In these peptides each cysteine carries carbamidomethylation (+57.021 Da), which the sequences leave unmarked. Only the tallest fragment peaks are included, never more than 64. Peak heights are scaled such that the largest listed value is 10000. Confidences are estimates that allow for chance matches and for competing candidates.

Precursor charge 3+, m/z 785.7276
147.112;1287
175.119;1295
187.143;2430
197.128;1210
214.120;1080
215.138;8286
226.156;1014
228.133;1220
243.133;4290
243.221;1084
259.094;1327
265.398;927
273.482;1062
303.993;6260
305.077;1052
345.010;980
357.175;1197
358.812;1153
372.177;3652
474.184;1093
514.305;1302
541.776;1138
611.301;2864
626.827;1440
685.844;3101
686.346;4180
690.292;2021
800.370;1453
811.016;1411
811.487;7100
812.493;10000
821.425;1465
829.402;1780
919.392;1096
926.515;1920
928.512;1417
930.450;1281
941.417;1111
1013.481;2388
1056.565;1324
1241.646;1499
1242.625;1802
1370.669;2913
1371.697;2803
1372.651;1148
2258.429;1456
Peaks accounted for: 147.112 y1 +K, 800.370 y6, 1013.481 y8 +NV, 1370.669 y11 +PFL, 685.844 y11++, 829.402 y14++ +TGE, 243.133 b2 +LE, 372.177 b3 +E, 215.138 a2, 357.175 internal EIN, 686.346 y11++ 13C
Candidate sequences:
#1 LEEINVTGEPFLNVNCEHIK - 90%
Chemical formula: C103H163N27O34S | Calculated monoisotopic mass: 2354.1576 Da | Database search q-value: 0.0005 | Source protein: DNA replication licensing factor MCM4 (MCM4, A0AAA9S1P6) | Protein's organism: Bos taurus | Stretches of unproven order: L1-E2, I4-V6, T7-E9, P10-L12, N13-V14, N15-I19

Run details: The sample derives from Bos taurus. The sample: material: hypothalamic arcuate nucleus. Proteins were proteolysed with trypsin. Measured on Q Exactive HF (HCD).